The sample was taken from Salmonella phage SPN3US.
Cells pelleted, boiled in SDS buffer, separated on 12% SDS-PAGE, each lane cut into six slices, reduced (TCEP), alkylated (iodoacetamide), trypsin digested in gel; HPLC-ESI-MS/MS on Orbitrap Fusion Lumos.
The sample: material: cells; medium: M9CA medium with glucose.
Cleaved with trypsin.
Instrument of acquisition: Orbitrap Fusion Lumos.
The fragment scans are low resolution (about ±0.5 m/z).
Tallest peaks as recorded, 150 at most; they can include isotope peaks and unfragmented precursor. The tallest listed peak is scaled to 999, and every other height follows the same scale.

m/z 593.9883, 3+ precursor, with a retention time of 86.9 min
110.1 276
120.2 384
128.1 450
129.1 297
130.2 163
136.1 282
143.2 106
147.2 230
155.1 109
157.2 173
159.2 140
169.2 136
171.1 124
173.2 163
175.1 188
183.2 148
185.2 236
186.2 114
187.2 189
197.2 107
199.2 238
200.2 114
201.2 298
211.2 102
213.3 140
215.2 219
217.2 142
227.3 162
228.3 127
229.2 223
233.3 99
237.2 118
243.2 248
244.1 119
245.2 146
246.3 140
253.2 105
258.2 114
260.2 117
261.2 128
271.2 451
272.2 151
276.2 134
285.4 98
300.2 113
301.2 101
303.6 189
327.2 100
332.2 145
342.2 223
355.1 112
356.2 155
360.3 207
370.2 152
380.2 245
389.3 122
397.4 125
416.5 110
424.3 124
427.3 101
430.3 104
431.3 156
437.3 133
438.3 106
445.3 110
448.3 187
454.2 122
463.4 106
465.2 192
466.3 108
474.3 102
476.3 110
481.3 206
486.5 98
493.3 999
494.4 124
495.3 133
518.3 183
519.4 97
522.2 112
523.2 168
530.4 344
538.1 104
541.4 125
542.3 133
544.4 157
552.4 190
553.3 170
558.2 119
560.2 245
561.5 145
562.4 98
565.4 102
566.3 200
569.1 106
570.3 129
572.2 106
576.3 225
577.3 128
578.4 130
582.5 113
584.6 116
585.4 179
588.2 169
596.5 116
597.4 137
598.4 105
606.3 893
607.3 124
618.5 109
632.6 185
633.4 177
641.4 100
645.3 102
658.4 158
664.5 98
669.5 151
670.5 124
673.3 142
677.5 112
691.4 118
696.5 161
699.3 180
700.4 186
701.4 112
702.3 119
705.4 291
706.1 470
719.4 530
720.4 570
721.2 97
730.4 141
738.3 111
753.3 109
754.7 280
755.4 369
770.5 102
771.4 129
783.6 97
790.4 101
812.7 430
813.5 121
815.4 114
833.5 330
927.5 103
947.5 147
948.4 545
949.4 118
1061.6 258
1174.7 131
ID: HGANLILLDISDEIEK
Certainty: 99%
Modified residues: none; Molecular formula: C78H130N20O27; Mass error: +0.9 ppm; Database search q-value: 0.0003
Explained peaks: 493.3: b5; 606.3: b6; 720.4: y6; 948.4: y8; 719.4: b7; 833.5: y7; 110.1: imm(H); 1061.6: y9; 380.2: b4; 147.2: y1; 518.3: y4; 696.5: b13 2+; 947.5: b9; 276.2: y2; 1174.7: y10; 494.4: b5 isotope; 607.3: b6 isotope; 389.3: y3; 949.4: y8 isotope; 258.2: y2-H2O; 474.3: b9 2+; 721.2: y6 isotope